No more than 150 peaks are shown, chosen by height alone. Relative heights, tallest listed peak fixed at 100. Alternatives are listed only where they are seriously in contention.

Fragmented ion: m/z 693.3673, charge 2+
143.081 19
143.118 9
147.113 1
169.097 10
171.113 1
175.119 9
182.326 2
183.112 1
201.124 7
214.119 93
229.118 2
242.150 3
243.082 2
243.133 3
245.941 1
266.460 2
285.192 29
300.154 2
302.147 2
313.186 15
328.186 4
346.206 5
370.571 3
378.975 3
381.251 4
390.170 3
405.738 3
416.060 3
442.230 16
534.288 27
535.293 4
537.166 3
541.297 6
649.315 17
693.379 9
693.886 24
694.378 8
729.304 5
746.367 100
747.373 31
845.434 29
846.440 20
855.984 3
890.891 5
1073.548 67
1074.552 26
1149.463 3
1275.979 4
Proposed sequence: AAAVN(deam)IVPN(deam)STGAAK - almost certain
Calculated monoisotopic mass: 1384.7198 Da
Error: +0.2 ppm
Share of listed intensity explained: 80%
Precursor neutral mass: 1384.720 Da
Order not fixed by the main ion series: N5-I6, S10-T11, G12-A14
Annotated peaks:
b2: 143.081
AV-CO internal: 143.118
y1: 147.113
AV internal: 171.113
y2-NH3: 201.124
b3: 214.119
N(deam)I internal: 229.118
AAV internal: 242.150
a4: 285.192
b4: 313.186
VN(deam)I internal: 328.186
y4: 346.206
y6: 534.288
y6 iso1: 535.293
b6: 541.297
y7: 649.315
y8: 746.367
y8 iso1: 747.373
y9: 845.434
y9 iso1: 846.440
y11: 1073.548
y11 iso1: 1074.552

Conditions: The proteins had been digested by trypsin. Instrument used: Q Exactive.